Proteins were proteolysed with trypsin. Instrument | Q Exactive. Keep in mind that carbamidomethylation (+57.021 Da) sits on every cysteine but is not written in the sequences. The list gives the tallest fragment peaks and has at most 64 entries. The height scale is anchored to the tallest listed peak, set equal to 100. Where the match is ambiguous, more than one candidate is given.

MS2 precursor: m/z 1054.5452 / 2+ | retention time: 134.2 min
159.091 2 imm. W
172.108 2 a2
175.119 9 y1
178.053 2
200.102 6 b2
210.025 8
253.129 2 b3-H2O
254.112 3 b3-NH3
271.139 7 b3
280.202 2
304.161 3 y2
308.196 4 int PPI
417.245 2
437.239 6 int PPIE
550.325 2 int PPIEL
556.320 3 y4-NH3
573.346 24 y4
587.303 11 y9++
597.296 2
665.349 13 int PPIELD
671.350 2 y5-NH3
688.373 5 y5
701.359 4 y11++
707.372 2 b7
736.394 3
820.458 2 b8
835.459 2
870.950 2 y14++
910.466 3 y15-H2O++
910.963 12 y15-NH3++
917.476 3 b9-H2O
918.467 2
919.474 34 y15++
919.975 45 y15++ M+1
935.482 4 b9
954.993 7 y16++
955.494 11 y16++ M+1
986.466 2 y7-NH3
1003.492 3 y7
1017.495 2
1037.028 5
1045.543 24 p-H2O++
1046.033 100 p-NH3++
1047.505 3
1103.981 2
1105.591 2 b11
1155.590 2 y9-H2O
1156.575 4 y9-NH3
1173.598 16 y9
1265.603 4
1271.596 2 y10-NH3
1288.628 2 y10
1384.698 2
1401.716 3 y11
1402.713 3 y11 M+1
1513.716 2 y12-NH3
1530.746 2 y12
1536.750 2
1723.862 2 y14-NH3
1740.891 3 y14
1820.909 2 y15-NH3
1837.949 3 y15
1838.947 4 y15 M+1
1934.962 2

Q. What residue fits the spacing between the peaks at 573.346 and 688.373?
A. The interval measures 115.027 and matches aspartate (D), residue mass 115.027.

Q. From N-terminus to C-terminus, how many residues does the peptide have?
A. The peptide is 18 residues long.

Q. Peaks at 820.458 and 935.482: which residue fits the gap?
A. Observed difference: 115.024. Matching residue: aspartate (D). Residue mass: 115.027.

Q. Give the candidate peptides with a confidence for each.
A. QAAPPIELDAVWEDIRER (99%)

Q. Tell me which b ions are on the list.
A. b2, b3, b7, b8, b9 and b11.